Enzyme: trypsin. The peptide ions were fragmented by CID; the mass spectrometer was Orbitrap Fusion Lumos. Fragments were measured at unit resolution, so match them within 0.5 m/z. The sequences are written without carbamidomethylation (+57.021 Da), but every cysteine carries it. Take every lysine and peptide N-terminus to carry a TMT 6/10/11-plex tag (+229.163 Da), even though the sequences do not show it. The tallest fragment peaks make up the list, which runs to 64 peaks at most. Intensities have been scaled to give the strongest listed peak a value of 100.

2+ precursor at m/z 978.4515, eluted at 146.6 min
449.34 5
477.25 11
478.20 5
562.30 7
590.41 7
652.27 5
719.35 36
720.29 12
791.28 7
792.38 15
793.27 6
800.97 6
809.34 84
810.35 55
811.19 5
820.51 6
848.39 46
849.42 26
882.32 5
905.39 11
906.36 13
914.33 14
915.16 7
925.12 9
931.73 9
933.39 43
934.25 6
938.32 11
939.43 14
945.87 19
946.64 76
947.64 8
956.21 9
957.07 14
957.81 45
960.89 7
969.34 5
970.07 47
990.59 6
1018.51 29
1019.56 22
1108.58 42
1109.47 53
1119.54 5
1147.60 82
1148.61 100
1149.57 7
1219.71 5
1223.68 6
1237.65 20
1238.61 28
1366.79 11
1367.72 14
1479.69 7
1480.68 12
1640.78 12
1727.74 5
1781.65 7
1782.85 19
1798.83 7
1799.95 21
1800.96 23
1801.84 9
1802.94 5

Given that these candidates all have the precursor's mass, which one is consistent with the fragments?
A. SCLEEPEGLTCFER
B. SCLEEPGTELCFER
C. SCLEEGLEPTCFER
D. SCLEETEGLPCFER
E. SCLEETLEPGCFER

Final answer: C, SCLEEGLEPTCFER.

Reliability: 0.99
Interpreted peaks: 809.34 is y6 | 938.32 is y7 +E | 1108.58 is y9 +GL | 1237.65 is y10 +E | 1366.79 is y11 +E | 1479.69 is y12 +L | 477.25 is b2 +SC | 590.41 is b3 +L | 719.35 is b4 +E | 848.39 is b5 +E | 905.39 is b6 +G | 1018.51 is b7 +L | 1147.60 is b8 +E | 1781.65 is b13 | 791.28 is y6-H2O | 792.38 is y6-NH3 | 449.34 is a2 | 562.30 is a3 | 990.59 is a7 | 1119.54 is a8 | 720.29 is b4+i | 793.27 is y6-NH3+i | 810.35 is y6+i | 849.42 is b5+i | 1019.56 is b7+i